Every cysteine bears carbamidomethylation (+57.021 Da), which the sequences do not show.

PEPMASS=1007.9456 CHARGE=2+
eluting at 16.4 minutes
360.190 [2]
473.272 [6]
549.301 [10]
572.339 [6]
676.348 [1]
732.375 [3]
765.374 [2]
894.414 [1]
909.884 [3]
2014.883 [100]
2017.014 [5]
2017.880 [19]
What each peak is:
549.301: y_5
765.374: y_7 +SE
894.414: y_8 +E
909.884: y_15²⁺
360.190: b_3 +PVY
473.272: b_4 +L
572.339: b_5 +V
732.375: b_6 +C
2014.883: parent
Leading candidate: PVYLVCNCDESEPGTFK (almost certain, 99%)
Elemental formula: C87H131N21O30S2 | Calculated monoisotopic mass: 2013.8812 Da | Intensity explained: 84% | Backbone bonds with an ion: 8 of 16 | Measured neutral mass: 2013.877 Da

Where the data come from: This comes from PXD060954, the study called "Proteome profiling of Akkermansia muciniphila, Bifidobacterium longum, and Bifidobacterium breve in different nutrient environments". Biological source: Akkermansia muciniphila ATCC BAA-835. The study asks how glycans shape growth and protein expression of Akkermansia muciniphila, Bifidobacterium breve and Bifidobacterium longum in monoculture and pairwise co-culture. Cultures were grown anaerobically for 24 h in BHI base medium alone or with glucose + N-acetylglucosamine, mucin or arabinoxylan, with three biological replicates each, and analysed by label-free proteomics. Sample conditions: strain: ATCC BAA-835; treatment: monoculture; medium: BHI base medium; material: cell pellet; time: 24 h. Proteins were subjected to digestion with trypsin. The peptides were measured on timsTOF Pro.